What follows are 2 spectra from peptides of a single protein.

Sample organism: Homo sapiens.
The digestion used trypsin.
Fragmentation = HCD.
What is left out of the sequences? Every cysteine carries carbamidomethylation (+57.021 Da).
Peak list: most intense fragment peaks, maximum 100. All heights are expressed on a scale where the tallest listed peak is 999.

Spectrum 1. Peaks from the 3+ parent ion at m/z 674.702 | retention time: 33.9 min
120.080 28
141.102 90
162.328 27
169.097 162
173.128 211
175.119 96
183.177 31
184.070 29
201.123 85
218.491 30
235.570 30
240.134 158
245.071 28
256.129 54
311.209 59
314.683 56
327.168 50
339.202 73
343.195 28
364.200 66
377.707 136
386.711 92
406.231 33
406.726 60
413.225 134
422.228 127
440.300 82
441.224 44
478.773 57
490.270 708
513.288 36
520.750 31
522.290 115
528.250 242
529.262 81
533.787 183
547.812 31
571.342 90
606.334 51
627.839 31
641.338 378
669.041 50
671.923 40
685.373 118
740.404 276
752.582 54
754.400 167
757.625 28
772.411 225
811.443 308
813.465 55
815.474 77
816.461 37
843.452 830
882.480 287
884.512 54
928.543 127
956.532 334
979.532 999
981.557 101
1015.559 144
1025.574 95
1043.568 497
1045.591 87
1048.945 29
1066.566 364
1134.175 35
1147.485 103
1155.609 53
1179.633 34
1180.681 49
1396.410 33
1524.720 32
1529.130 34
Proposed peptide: RAVLMGGSALSPAAVISHER
How sure: 99%
Identified fragments: 141.10 internal PA-CO | 169.10 internal PA | 173.13 internal LS-CO | 175.12 y(1) | 201.12 internal LS | 240.13 internal PAA | 256.13 internal SPA | 314.68 b(6)^2+ | 327.17 internal SPAA | 339.20 internal PAAV | 343.20 b(7)^2+ | 377.71 b(8)-H2O^2+ | 386.71 b(8)^2+ | 406.23 y(7)^2+ | 413.23 b(9)-H2O^2+ | 422.23 b(9)^2+ | 440.30 b(4) | 441.22 y(3) | 478.77 b(10)^2+ | 490.27 y(9)^2+ | 513.29 b(11)-H2O^2+ | 522.29 b(11)^2+ | 528.25 y(4) | 533.79 y(10)^2+ | 571.34 b(5) | 606.33 b(13)^2+ | 641.34 y(5) | 685.37 b(7) | 740.40 y(6) | 754.40 b(8)-H2O | 772.41 b(8) | 811.44 y(7) | 843.45 b(9) | 882.48 y(8) | 928.54 a(10) | 956.53 b(10) | 979.53 y(9) | 1025.57 b(11)-H2O | 1043.57 b(11) | 1066.57 y(10) | 1179.63 y(11)

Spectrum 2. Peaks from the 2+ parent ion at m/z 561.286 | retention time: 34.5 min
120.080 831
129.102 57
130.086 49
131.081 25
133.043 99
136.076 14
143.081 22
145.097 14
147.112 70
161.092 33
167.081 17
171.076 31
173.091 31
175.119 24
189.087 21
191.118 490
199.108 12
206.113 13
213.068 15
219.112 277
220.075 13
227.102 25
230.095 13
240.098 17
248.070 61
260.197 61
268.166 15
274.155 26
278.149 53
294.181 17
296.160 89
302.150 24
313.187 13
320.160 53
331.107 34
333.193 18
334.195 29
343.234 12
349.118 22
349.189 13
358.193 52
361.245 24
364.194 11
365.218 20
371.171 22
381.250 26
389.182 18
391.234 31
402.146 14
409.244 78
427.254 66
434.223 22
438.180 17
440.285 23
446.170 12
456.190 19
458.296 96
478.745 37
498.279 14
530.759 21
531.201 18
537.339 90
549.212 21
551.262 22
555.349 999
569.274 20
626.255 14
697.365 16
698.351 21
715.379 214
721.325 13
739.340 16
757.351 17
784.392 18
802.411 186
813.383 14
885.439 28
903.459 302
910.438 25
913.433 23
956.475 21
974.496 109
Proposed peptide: FATSCPPTIK
How sure: 99%
Identified fragments: 120.08 Imm-F | 129.10 y(1)-H2O | 130.09 y(1)-NH3 | 133.04 Imm-C(cam) | 145.10 internal AT-CO | 147.11 y(1) | 161.09 internal TS-CO | 171.08 internal TS-H2O | 173.09 internal AT | 189.09 internal TS | 191.12 a(2) | 199.11 internal PT | 219.11 b(2) | 220.08 internal SC-CO | 248.07 internal SC | 260.20 y(2) | 278.15 internal PPT-H2O | 296.16 internal PPT | 302.15 b(3)-H2O | 320.16 b(3) | 331.11 internal TSC-H2O | 343.23 y(3)-H2O | 349.12 internal TSC | 349.19 y(6)-H2O^2+ | 358.19 y(6)^2+ | 361.25 y(3) | 389.18 b(4)-H2O | 409.24 internal PPTI | 440.29 y(4)-H2O | 446.17 internal TSCP | 456.19 internal CPPT | 458.30 y(4) | 478.75 y(9)-H2O^2+ | 537.34 y(5)-H2O | 549.21 b(5)-H2O | 555.35 y(5) | 697.37 y(6)-H2O | 698.35 y(6)-NH3 | 715.38 y(6) | 802.41 y(7) | 903.46 y(8) | 974.50 y(9)

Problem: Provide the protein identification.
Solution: Thyroglobulin (TG, P01266).